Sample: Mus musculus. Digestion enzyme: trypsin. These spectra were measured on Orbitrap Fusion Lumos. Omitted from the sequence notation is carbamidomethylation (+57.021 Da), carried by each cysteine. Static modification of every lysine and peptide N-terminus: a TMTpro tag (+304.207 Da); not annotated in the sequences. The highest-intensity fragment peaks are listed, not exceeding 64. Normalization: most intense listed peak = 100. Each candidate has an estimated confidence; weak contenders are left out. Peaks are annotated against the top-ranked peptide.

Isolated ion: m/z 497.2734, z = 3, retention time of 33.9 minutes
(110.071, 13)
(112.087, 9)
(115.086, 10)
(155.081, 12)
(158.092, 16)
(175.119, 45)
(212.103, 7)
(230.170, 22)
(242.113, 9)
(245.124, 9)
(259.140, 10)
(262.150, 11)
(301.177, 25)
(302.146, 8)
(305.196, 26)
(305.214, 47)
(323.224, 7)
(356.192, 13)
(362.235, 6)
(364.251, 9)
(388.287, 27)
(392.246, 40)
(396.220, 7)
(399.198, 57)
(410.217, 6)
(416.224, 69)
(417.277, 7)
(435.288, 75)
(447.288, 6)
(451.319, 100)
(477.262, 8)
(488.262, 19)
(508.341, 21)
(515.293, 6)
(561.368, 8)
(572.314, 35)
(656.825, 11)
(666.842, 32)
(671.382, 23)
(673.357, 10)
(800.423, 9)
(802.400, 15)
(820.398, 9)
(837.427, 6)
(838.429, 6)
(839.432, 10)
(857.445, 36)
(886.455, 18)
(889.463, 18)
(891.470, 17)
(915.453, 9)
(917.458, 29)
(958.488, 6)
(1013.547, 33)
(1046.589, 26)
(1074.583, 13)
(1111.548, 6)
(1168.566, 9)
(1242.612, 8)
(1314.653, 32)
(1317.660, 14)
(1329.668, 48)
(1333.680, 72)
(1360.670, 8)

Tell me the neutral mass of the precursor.
Mass (neutral) 1488.798 Da, computed as (m/z − 1.00728) × 3.

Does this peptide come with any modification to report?
No reportable modification.

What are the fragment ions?
Imm-R-NH3 (112.087) | y1-NH3 (158.092) | y1 (175.119) | internal PGS (242.113) | y2-NH3 (245.124) | y2 (262.150) | y3-NH3 (302.146) | intact tag (305.214) | b1 (362.235) | y4-NH3 (399.198) | b5++ (410.217) | y4 (416.224) | b2 (477.262) | b7++ (488.262) | y5 (515.293) | y6 (572.314) | y7 (671.382) | b4-NH3 (673.357) | y8 (800.423) | b5-NH3 (802.400) | y9-H2O (839.432) | y9 (857.445) | b7-NH3 (958.488) | y10 (1013.547) | a8 (1046.589) | b8 (1074.583) | y11-NH3 (1111.548)

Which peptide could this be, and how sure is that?
1. GDRGEVGVPGSR (0.99)

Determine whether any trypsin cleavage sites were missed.
1: after R3.